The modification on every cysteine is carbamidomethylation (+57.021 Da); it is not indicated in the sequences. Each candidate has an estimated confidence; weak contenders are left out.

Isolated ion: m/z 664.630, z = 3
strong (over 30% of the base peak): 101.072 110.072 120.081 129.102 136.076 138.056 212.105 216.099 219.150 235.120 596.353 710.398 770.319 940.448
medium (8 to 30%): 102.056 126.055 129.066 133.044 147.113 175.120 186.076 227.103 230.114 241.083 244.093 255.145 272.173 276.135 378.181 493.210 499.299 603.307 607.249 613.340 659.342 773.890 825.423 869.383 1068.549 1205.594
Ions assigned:
y1 147.113
y3 378.181
y4 493.210
y5 607.249
y6 770.319
y7 869.383
y1-H2O 129.102
a2 219.150
imm(Q) 101.072
imm(E) 102.056
imm(F) 120.081
imm(C(cam)) 133.044
imm(Y) 136.076
Sequence: VFQSSTSQEQVYNDCAK at M+1 (65%); alternatively VFQSSTSQ[+0.9840]EQVYNDCAK (10%); alternatively VFQSSTSQEQ[+0.9840]VYNDCAK (5%); alternatively VFQ[+0.9840]SSTSQEQVYNDCAK (5%)
Organism: Homo sapiens
Observed mass: 1990.868 Da (M+1 peak)

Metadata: Derived from Homo sapiens. Conditions of this sample: material: ejaculated spermatozoa. The proteins were cleaved with trypsin. These are HCD spectra.